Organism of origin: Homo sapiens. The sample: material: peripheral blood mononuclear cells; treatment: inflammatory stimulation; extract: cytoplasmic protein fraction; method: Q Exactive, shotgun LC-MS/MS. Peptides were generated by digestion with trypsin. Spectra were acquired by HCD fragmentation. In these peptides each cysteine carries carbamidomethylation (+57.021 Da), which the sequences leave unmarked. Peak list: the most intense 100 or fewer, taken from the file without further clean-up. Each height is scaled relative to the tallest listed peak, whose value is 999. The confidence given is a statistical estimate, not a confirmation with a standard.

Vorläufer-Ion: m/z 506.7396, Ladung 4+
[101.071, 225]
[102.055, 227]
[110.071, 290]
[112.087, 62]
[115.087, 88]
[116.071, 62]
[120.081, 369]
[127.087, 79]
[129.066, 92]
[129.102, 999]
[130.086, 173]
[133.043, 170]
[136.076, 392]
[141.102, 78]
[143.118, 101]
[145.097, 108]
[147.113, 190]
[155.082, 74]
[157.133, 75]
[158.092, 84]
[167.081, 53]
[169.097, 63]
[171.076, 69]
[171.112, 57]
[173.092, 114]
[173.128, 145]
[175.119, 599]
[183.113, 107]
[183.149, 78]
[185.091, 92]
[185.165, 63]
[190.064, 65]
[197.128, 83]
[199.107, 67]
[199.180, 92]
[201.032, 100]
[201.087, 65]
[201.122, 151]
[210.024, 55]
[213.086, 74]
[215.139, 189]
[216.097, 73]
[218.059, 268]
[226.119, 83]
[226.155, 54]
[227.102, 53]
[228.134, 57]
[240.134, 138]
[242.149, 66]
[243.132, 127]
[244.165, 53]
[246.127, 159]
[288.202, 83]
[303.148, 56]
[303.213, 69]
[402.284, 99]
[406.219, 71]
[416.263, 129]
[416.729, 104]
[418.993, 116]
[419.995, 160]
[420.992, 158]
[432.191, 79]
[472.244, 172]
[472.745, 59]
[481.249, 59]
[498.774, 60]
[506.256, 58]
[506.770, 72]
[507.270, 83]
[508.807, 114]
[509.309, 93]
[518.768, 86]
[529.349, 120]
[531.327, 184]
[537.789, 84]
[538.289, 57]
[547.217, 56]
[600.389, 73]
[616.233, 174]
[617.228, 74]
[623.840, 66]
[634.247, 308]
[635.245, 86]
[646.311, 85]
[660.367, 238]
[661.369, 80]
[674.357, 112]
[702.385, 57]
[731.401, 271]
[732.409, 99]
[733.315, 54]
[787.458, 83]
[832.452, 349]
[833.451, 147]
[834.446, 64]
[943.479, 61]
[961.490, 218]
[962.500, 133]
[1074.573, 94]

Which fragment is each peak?
175.119 = y1, 832.452 = y7, 634.247 = b5, 731.401 = y6, 660.367 = y5, 102.055 = imm. E, 961.490 = y8, 531.327 = y4, 616.233 = b5-H2O, 472.244 = y8-H2O++, 133.043 = imm. C(cam), 833.451 = y7 M+1, 962.500 = y8 M+1, 416.729 = y7++, 732.409 = y6 M+1, 402.284 = y3, 1074.573 = y9, 635.245 = b5 M+1, 646.311 = y11++, 537.789 = y9++, 158.092 = y1-NH3, 661.369 = y5 M+1, 432.191 = b3, 617.228 = b5-NH3, 303.213 = y2, 112.087 = imm. R-NH3, 943.479 = y8-H2O, 481.249 = y8++, 472.745 = y8-H2O++ M+1, 538.289 = y9++ M+1, 547.217 = b4, 303.148 = b2, 733.315 = b6

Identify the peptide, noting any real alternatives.
(carb)-KMEDSVGCLETAEEVKR - 0.99

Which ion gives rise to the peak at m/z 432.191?
m/z 432.191 is labelled b3, which refers to the first 3 residues (KME), charge 1+.

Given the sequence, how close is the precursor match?
The theoretical value, m/z 506.7410, yields a relative error of -2.8 ppm.